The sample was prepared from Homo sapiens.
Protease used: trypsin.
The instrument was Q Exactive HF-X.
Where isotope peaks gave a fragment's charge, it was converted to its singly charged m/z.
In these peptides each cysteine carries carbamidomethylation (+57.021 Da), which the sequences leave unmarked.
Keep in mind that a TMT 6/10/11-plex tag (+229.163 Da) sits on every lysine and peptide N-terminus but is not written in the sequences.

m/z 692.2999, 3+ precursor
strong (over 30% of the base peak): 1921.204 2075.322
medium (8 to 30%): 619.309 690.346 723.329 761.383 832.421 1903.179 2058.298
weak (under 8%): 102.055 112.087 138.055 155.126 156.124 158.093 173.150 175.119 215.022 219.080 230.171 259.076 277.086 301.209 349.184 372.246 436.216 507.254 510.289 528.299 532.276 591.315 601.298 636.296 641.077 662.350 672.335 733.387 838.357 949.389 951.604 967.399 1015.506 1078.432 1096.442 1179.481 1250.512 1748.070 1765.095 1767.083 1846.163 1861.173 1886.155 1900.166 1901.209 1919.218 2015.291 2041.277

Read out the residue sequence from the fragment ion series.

The neutral mass calculated from the precursor m/z 692.2999 and charge 3+ is 2073.878 Da.

y series, read from the C-terminus, beginning at water plus a proton (19.018):
y1 175.119: +156.101 = R
y3 349.184: +174.065 = maybe S + S
y4 436.216: +87.032 = S
y5 507.254: +71.038 = A
y6 636.296: +129.042 = E
y7 723.329: +87.033 = S
y8 838.357: +115.028 = D
y9 967.399: +129.042 = E
y10 1096.442: +129.043 = E
Whole peptide (MH+) minus the last y ion: 978.44 = residues not identified by this step

Take a proton (1.007) as the start and read the b series from the N-terminus:
b1 301.209: +300.202 = A with the terminal +229.16
b2 372.246: +71.037 = A
b3 532.276: +160.030 = C(+57.02)
b4 619.309: +87.033 = S
b5 690.346: +71.037 = A
b6 761.383: +71.037 = A
b7 832.421: +71.038 = A

Across the two ladders, b 832.421 to the complement of y 1096.442: 147.03 = M(+15.99)

These singly charged ions give only part of the sequence: AACSAAAM[Oxidation]EEDSEAS[gap 174.065]R.

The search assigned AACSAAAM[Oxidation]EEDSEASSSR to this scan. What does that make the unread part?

174.065: SS, 174.064 by calculation
Total: 2073.878 Da calculated, 2073.878 Da from the precursor.

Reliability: almost certain, 99%
Annotated peaks:
  175.119 y1
  349.184 y3
  436.216 y4
  507.254 y5
  636.296 y6
  723.329 y7
  838.357 y8
  967.399 y9
  1096.442 y10
  301.209 b1
  372.246 b2
  532.276 b3
  619.309 b4
  690.346 b5
  761.383 b6
  832.421 b7
  158.093 y1-NH3
  949.389 y9-H2O
  1078.432 y10-H2O
  1179.481 y11-CH4SO
  1250.512 y12-CH4SO
  601.298 b4-H2O
  672.335 b5-H2O
  591.315 a4
  662.350 a5
  733.387 a6
  102.055 immonium E
  112.087 immonium R-NH3
  230.171 tag ion